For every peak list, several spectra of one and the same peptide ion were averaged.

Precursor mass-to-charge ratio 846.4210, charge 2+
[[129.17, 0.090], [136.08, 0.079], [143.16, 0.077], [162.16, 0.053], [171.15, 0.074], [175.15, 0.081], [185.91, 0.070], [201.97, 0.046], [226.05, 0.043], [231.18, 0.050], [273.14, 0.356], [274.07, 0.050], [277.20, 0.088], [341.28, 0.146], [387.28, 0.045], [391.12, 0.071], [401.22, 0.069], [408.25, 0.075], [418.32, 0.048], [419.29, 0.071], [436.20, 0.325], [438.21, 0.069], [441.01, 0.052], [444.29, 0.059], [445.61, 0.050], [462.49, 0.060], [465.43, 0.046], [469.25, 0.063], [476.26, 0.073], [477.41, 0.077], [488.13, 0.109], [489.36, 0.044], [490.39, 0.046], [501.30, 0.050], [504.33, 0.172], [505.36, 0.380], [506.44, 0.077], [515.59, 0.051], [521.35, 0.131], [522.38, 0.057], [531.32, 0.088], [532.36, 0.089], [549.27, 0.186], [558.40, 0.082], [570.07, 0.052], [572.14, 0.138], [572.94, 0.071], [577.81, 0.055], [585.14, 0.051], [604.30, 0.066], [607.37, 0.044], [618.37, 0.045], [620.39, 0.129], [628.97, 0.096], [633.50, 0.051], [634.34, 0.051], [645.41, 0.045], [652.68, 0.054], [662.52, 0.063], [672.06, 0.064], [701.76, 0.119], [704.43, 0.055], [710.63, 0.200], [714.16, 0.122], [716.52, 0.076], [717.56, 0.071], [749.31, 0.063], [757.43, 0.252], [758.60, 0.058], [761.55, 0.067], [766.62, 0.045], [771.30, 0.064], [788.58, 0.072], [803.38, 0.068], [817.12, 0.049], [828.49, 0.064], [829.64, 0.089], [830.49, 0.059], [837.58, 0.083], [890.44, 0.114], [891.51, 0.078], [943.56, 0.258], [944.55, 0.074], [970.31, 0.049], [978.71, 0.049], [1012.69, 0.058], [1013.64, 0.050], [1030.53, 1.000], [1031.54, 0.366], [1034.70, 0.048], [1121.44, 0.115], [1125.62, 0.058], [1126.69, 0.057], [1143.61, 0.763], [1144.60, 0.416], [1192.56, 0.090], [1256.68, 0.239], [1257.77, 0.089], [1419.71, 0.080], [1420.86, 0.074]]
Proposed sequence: SGQYLLSVSHDQTTR
Probability correct: 99%
Modified residues: none; Formula: C71H114N22O26; Calculated monoisotopic mass: 1690.8275 Da; Intensity explained: 58%; Bonds covered: 9 of 14; Residues the ladder does not order: S1-Q3, V8-S9, Q12-T14
Fragment assignments: y1 = 175.15, y4 = 505.36, y5 = 620.39, y6 = 757.43, y8 = 943.56, y9 = 1030.53, y10 = 1143.61, y11 = 1256.68, y11^2 = 628.97, y12 = 1419.71, y12^2 = 710.63, b3 = 273.14, b4 = 436.20, b5 = 549.27, b6 = 662.52, y10-H2O = 1125.62, b4-H2O = 418.32, b4-NH3 = 419.29, b5-H2O = 531.32, b5-NH3 = 532.36, b6-NH3 = 645.41, a4 = 408.25, a5 = 521.35, precursor-H2O^2 = 837.58, Y immonium = 136.08, y4 iso1 = 506.44, y6 iso1 = 758.60, y8 iso1 = 944.55, y9 iso1 = 1031.54, y10 iso1 = 1144.60, y11 iso1 = 1257.77, y12 iso1 = 1420.86

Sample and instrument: This one is from Zea mays. Fragmentation | HCD. Low-resolution MS/MS; allow 0.5 m/z on fragment masses.